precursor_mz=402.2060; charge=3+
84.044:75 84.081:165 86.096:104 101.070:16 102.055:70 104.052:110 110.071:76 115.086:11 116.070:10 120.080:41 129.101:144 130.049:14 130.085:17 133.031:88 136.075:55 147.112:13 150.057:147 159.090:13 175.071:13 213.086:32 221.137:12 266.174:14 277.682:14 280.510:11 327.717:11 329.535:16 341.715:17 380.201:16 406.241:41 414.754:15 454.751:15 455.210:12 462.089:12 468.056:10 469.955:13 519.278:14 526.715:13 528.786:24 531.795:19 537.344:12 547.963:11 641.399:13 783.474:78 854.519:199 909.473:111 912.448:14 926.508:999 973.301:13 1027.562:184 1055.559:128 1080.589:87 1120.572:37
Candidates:
#1 RQRLQEDEM (confident, 98%)
Modified residues: none; Chemical formula: C47H81N17O18S; Calculated mass: 1203.5666 Da; Precursor error: +24.5 ppm; Intensity explained: 55%; Bond coverage: 6 of 8; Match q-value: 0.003; Taxon: Homo sapiens; Residues the ladder does not order: R1-R3
Fragment ions:
| m/z | ion |
|---|---|
| 150.057 | y1+ +M |
| 221.137 | b3++ +RQR |
| 277.682 | b4++ +L |
| 341.715 | b5++ +Q |
| 406.241 | b6++ +E |
| 926.508 | b7+ +D |
| 1055.559 | b8+ +E |
| 537.344 | b4-NH3+ |
| 909.473 | b7-NH3+ |
| 454.751 | b7-H2O++ |
| 519.278 | b8-H2O++ |
| 84.044 | E-H2O immonium |
| 86.096 | L/I immonium |
| 101.070 | Q immonium |
| 102.055 | E immonium |
| 104.052 | M immonium |

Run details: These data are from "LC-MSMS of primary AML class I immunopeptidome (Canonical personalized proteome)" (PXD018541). The sample originates from Homo sapiens. Sample conditions: material: leukemic blasts; clinical group: acute myeloid leukemia; extract: MHC class I peptides. No protease was added before measurement. The peptides were measured on Q Exactive HF.